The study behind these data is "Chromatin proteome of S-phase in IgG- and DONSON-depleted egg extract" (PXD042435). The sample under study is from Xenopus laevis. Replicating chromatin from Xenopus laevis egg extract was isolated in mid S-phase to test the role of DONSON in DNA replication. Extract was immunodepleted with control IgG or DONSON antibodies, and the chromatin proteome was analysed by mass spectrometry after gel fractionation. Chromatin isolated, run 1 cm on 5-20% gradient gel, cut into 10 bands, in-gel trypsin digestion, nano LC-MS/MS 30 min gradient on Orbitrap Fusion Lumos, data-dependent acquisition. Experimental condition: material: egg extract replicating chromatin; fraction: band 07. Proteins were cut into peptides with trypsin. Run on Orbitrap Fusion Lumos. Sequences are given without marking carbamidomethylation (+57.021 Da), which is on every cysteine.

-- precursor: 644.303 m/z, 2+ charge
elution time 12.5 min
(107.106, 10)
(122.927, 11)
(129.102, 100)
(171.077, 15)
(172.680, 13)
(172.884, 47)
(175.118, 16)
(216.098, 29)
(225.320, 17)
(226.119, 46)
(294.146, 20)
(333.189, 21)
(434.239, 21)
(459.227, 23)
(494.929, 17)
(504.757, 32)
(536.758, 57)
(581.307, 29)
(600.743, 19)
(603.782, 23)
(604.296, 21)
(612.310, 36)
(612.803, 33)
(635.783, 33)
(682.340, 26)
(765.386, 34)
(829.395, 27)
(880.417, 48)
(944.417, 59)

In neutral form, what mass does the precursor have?
It comes to 1286.591 Da, via (m/z − 1.00728) × 2.

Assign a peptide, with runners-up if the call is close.
1. TNKDM[+15.9949]TFTSAR [0.99]

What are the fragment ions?
y1	175.12
b2	216.10
y3	333.19
y4	434.24
b4	459.23
y9-64^2+	504.76
y9^2+	536.76
y5	581.31
precursor-64^2+	612.31
precursor-17^2+	635.78
y6	682.34
y7-64	765.39
y7	829.40
y8-64	880.42
y8	944.42

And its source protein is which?
DNA replication licensing factor mcm7-A (mcm7-a, Q91876), residues 593 to 603 (not unique: other genes encoding it, 1).

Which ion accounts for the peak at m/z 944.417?
m/z: 944.417 | Ion: y8 | Description: the last 8 residues (DMTFTSAR), charge 1+

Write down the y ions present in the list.
y1, y3, y4, y5, y6, y7, y8 and y9.